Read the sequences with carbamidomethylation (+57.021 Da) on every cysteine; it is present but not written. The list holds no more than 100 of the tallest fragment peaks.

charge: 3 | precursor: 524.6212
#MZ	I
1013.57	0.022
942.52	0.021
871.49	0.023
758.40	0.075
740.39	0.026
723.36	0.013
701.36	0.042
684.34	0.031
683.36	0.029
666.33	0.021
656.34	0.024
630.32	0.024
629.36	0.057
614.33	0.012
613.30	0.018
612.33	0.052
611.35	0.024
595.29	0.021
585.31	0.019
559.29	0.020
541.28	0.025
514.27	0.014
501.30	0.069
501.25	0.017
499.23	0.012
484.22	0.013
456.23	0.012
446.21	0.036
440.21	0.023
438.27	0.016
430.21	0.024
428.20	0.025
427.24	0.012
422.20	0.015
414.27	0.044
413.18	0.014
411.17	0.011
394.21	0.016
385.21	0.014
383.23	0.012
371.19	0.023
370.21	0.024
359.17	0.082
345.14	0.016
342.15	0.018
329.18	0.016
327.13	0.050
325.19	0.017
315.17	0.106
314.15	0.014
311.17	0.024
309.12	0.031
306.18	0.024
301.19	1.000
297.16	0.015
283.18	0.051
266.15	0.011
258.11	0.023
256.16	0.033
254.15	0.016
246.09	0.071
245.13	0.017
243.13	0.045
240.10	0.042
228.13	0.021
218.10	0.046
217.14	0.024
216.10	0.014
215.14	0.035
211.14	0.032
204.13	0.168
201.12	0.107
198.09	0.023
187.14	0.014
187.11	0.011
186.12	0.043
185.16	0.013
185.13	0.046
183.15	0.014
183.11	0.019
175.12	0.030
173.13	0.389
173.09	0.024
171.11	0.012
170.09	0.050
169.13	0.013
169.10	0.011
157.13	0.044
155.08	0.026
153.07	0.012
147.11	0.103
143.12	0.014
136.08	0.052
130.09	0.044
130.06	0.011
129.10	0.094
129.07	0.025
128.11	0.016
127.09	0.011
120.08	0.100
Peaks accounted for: 147.11 is y1 +K; 204.13 is y2 +G; 301.19 is y3 +P; 414.27 is y4 +I; 501.30 is y5 +S; 629.36 is y6 +Q; 758.40 is y7 +E; 871.49 is y8 +L; 942.52 is y9 +A; 1013.57 is y10 +A; 201.12 is b2 +SL; 315.17 is b3 +N; 446.21 is b4 +M; 559.29 is b5 +L; 630.32 is b6 +A; 701.36 is b7 +A; 129.10 is y1-H2O; 130.09 is y1-NH3; 186.12 is y2-H2O; 187.11 is y2-NH3; 283.18 is y3-H2O; 611.35 is y6-H2O; 612.33 is y6-NH3; 306.18 is y6-H2O(2+); 740.39 is y7-H2O; 371.19 is y7-NH3(2+); 183.11 is b2-H2O; 297.16 is b3-H2O; 428.20 is b4-H2O; 541.28 is b5-H2O; 613.30 is b6-NH3; 683.36 is b7-H2O; 684.34 is b7-NH3; 173.13 is a2; 127.09 is internal PG-CO; 155.08 is internal PG; 157.13 is internal LA-CO; 183.15 is internal IP-CO; 185.13 is internal LA; 198.09 is internal QS-H2O; 211.14 is internal IP; 215.14 is internal LE-CO; 216.10 is internal QS; 217.14 is internal ML-CO; 218.10 is internal NM-CO; 228.13 is internal LN; 240.10 is internal EQ-H2O; 243.13 is internal LE; 245.13 is internal ML; 246.09 is internal NM; 256.16 is internal LAA; 258.11 is internal EQ; 311.17 is internal QSI-H2O; 327.13 is internal EQS-H2O; 329.18 is internal QSI; 345.14 is internal EQS; 359.17 is internal LNM; 385.21 is internal AALE; 430.21 is internal NMLA
Possible identities:
1. SLNMLAALEQSIPGK | confident, 99%
Chemical formula: C68H118N18O22S | Calculated monoisotopic mass: 1570.8389 Da | Mass error: +1.8 ppm | Explained intensity: 82% | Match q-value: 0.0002 | From protein: Adenylosuccinate lyase (purB, B5Y8W3) | Protein's organism: Coprothermobacter proteolyticus | Residues whose order the peaks leave open: S1-L2

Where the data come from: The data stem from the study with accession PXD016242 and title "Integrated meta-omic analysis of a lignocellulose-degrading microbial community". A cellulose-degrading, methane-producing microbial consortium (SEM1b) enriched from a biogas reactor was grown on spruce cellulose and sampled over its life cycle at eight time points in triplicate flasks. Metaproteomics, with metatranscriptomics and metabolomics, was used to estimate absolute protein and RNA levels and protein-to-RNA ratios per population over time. The digestion used trypsin. Peptides were fragmented with HCD and the spectra were recorded on Q Exactive.